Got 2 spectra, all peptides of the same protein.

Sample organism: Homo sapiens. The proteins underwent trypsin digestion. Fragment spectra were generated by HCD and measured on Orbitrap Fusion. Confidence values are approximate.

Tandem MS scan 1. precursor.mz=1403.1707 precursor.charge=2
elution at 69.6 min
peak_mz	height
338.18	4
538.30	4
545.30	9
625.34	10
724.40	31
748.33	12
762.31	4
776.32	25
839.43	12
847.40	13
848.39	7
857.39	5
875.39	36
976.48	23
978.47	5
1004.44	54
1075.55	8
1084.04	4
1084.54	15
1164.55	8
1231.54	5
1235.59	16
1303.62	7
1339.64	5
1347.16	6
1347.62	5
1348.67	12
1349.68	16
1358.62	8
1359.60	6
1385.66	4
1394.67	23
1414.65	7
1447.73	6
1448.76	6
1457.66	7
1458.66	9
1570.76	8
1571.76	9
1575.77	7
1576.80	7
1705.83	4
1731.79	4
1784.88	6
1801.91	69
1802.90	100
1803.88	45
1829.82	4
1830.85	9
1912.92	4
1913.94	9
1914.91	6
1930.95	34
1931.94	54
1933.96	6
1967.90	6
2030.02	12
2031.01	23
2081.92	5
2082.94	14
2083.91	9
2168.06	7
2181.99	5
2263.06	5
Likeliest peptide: ISMFC[+57.0215]HVEPEQVIC[+57.0215]VHDVSSIYR
Conf.: 99%
Ions assigned: 1801.91 -> y(15) | 1931.94 -> y(16) 13C | 1004.44 -> b(8) | 875.39 -> b(7) | 1930.95 -> y(16) | 724.40 -> y(6) | 776.32 -> b(6) | 976.48 -> y(8) | 2031.01 -> y(17) 13C | 1394.67 -> p-NH3++ | 1235.59 -> y(10) | 1349.68 -> y(11) 13C | 847.40 -> a(7) | 2030.02 -> y(17) | 839.43 -> y(7) | 1348.67 -> y(11) | 748.33 -> a(6) | 625.34 -> y(5) | 1571.76 -> b(13) 13C | 1913.94 -> y(16)-NH3 | 1458.66 -> b(12) 13C | 1075.55 -> y(9) | 1570.76 -> b(13) | 1457.66 -> b(12) | 1575.77 -> y(13) | 1784.88 -> y(15)-NH3 | 1447.73 -> y(12) | 2081.92 -> b(17) | 857.39 -> b(7)-H2O | 1829.82 -> b(15) | 1084.04 -> y(18)++ | 1912.92 -> y(16)-H2O | 338.18 -> y(2) | 538.30 -> y(4)

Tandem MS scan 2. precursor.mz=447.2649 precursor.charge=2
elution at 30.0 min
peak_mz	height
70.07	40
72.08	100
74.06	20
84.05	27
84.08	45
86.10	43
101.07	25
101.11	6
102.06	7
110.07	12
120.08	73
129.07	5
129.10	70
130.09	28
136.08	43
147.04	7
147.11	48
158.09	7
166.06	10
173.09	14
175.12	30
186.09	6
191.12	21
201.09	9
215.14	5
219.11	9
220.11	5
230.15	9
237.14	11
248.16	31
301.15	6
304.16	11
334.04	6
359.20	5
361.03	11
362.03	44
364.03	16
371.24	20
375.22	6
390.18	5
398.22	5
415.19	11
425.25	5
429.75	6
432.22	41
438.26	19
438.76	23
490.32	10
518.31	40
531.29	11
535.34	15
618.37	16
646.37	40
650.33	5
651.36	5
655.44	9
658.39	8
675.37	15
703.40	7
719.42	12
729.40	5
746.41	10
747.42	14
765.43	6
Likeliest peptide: RTLFQTK
Conf.: 95%
Ions assigned: 120.08 -> imm F | 129.10 -> y(1)-H2O | 147.11 -> y(1) | 84.08 -> imm K-NH3 | 86.10 -> imm L/I | 646.37 -> b(5) | 518.31 -> b(4) | 248.16 -> y(2) | 130.09 -> y(1)-NH3 | 84.05 -> imm Q-NH3 | 101.07 -> imm Q | 438.76 -> p-NH3++ | 371.24 -> b(3) | 74.06 -> imm T | 438.26 -> p-H2O++ | 618.37 -> a(5) | 747.42 -> b(6) | 719.42 -> a(6) | 490.32 -> a(4) | 230.15 -> y(2)-H2O | 101.11 -> imm K | 729.40 -> b(6)-H2O | 359.20 -> y(3)-NH3

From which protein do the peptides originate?
CTP synthase 1 (CTPS1, P17812).

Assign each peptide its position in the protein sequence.
ISMFCHVEPEQVICVHDVSSIYR (230-252), RTLFQTK (454-460).

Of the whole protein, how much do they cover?
The peptides include 30 of the 591 residues of the protein (5%).